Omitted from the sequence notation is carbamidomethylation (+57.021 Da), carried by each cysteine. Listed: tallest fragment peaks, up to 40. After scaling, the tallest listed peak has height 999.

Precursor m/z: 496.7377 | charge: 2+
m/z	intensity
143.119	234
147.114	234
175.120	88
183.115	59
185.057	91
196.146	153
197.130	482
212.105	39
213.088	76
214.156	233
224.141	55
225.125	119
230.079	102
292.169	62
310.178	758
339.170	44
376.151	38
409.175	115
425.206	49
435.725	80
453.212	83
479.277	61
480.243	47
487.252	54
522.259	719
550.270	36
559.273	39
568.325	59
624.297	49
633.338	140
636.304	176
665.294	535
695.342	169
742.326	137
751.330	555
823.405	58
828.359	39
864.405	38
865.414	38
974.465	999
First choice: QIDNPDYK
Estimated probability: 99%
Molecular formula: C43H65N11O16 | Calculated monoisotopic mass: 991.4611 Da | Precursor mass error: -0.2 ppm | Share of listed intensity explained: 55% | Protein match: Calreticulin (CALR, P27797) | Residues: 279-286 | Organism: Homo sapiens | Neutral mass: 991.461 Da | Residues the ladder does not order: Q1-I2
Peak labels: y1 +K at 147.11; y2 +Y at 310.18; y3 +D at 425.21; y4 +P at 522.26; y5 +N at 636.30; y6 +D at 751.33; y2-H2O at 292.17; b2-H2O at 224.14; b2-NH3 at 225.13; b3-H2O at 339.17; b4-H2O at 453.21; b5-H2O at 550.27; b6-H2O at 665.29; b7-H2O at 828.36; a2 at 214.16; int(NP) at 212.11; int(PD) at 213.09; int(DN) at 230.08; int(PDY) at 376.15

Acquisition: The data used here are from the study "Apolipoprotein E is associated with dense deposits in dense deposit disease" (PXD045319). This sample is of Homo sapiens origin. Sample details: material: laser-microdissected glomeruli (FFPE kidney biopsy); clinical group: C3 glomerulonephritis. Digestion: trypsin.